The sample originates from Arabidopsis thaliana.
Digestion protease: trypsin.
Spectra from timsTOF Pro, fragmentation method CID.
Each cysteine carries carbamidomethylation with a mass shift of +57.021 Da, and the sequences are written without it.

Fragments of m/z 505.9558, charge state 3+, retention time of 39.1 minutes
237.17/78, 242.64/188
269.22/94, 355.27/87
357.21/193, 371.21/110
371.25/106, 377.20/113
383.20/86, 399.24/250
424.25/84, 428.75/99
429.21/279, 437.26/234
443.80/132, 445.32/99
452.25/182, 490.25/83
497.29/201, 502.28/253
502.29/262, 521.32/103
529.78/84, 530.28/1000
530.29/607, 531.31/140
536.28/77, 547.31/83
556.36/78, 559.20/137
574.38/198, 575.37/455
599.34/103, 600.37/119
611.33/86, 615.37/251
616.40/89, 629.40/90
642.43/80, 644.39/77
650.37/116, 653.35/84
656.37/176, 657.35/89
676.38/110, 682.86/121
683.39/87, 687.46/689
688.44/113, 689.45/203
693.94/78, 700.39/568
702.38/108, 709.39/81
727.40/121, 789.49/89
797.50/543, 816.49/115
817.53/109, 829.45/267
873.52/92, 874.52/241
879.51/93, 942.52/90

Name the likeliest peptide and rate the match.
RIEMIGELEKVAK
Confidence: 0.99

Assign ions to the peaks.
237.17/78 [none], 242.64/188 [none]
269.22/94 [none], 355.27/87 [none]
357.21/193 [none], 371.21/110 [none]
371.25/106 [a3], 377.20/113 [none]
383.20/86 [none], 399.24/250 [b3]
424.25/84 [none], 428.75/99 [y8-NH3^2+]
429.21/279 [none], 437.26/234 [y8^2+]
443.80/132 [none], 445.32/99 [y4]
452.25/182 [none], 490.25/83 [none]
497.29/201 [none], 502.28/253 [none]
502.29/262 [none], 521.32/103 [none]
529.78/84 [none], 530.28/1000 [b4]
530.29/607 [none], 531.31/140 [none]
536.28/77 [b9^2+], 547.31/83 [none]
556.36/78 [y5-H2O], 559.20/137 [none]
574.38/198 [none], 575.37/455 [none]
599.34/103 [none], 600.37/119 [none]
611.33/86 [none], 615.37/251 [none]
616.40/89 [none], 629.40/90 [none]
642.43/80 [none], 644.39/77 [none]
650.37/116 [none], 653.35/84 [none]
656.37/176 [none], 657.35/89 [none]
676.38/110 [b12-H2O^2+], 682.86/121 [none]
683.39/87 [none], 687.46/689 [y6]
688.44/113 [none], 689.45/203 [none]
693.94/78 [none], 700.39/568 [b6]
702.38/108 [none], 709.39/81 [none]
727.40/121 [none], 789.49/89 [none]
797.50/543 [none], 816.49/115 [y7]
817.53/109 [none], 829.45/267 [none]
873.52/92 [y8], 874.52/241 [none]
879.51/93 [none], 942.52/90 [b8]